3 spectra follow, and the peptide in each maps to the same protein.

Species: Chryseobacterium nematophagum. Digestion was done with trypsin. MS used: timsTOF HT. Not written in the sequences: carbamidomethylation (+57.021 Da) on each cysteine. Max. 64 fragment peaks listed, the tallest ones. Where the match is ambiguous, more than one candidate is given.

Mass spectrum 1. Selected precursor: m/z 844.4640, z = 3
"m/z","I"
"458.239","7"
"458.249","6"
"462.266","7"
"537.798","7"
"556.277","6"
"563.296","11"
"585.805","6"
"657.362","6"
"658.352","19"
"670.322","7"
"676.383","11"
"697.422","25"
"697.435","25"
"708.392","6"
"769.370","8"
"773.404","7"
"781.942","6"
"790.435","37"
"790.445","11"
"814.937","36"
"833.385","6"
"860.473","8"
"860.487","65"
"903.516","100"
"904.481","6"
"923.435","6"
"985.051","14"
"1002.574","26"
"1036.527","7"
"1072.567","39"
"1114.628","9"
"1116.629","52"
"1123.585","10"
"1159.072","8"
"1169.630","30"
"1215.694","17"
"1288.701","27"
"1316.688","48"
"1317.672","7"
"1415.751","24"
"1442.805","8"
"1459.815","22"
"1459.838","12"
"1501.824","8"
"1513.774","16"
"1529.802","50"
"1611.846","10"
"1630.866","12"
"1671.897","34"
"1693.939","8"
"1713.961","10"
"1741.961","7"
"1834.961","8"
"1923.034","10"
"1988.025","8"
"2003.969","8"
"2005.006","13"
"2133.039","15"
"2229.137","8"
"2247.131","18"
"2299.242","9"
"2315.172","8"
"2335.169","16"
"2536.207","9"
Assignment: KEVINLYPN(+0.98)PFVNVINITDISK
Match probability: 98%
Explained peaks:
y8	903.52
b7	860.49
y10	1116.63
b13	1529.80
b11	1316.69
b9	1072.57
y7	790.44
b14++	814.94
y15	1671.90
b10	1169.63
a11	1288.70
y9	1002.57
b6	697.42
b12	1415.75
y13	1459.82
y11	1215.69
b17++	985.05
y6	676.38
y5	563.30
b14-NH3	1611.85
a15	1713.96
y13-NH3	1442.81
y16	1834.96
internal PN(+0.98)PFVN	670.32
b15	1741.96
y7-NH3	773.40
internal PFVN	458.24
internal PN(+0.98)PFV	556.28
b12++	708.39

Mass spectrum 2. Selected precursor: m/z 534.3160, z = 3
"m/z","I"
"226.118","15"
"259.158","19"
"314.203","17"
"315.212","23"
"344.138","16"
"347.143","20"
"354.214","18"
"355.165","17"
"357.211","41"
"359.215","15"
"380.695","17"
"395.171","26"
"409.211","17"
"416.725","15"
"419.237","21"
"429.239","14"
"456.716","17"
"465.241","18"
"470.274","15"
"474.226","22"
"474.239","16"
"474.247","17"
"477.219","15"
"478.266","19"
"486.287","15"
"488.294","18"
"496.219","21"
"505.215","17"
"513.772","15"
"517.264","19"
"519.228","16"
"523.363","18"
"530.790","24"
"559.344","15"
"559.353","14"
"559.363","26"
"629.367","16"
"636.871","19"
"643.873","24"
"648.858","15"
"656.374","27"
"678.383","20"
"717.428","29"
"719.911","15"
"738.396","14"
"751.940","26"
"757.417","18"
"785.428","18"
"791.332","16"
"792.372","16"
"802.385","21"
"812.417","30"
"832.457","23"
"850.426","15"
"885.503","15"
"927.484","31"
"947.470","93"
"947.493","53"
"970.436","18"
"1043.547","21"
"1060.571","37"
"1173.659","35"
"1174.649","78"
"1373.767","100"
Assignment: VKSIIIN(+0.98)DASGKQVK
Match probability: 99%
Explained peaks:
y13	1373.77
y9	947.47
y3-NH3	357.21
y10	1060.57
y11	1173.66
y7	717.43
y10++	530.79
y12++	643.87
y8	832.46
y10-NH3	1043.55
b13++	678.38
b5-H2O	523.36
y9-H2O++	465.24
y9++	474.25
y6-NH3	629.37
y8++	416.73
y7++	359.22
y5	559.35

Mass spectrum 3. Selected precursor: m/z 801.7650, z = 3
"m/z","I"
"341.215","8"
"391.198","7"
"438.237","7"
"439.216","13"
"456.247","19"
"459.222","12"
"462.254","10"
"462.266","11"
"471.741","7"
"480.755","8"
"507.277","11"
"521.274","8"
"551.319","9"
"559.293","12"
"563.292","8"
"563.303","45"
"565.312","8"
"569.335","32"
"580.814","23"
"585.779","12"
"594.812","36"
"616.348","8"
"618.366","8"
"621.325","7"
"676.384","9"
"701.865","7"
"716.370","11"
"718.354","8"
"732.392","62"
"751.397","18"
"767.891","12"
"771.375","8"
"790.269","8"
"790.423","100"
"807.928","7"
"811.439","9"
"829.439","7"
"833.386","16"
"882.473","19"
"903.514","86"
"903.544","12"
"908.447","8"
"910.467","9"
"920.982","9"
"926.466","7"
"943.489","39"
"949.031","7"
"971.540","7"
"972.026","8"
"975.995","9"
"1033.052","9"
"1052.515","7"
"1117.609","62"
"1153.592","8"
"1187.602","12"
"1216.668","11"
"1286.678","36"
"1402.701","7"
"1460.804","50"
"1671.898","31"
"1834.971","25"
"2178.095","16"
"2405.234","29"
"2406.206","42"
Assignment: EVINLYPNPFVN(+0.98)VINITDISK
Match probability: 95%
Explained peaks:
y7	790.42
y8	903.51
b6	732.39
y10	1117.61
y13	1460.80
y5	563.30
b8	943.49
b11	1286.68
b5	569.34
y15	1671.90
y16	1834.97
b4	456.25
b4-NH3	439.22
b10	1187.60
internal PFVN(+0.98)	459.22
y11	1216.67
y4	462.25
b7-H2O	811.44
y6	676.38
b5-H2O	551.32
b8-NH3	926.47
internal NLY	391.20
b4-H2O	438.24
b7	829.44

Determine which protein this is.
T9SS C-terminal target domain-containing protein (D1632_13480, A0A3M7L7M7).

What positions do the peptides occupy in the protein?
KEVINLYPNPFVNVINITDISK (839-860), EVINLYPNPFVNVINITDISK (840-860), VKSIIINDASGKQVK (861-875).

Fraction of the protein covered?
covered=37; length=913 residues; coverage=4%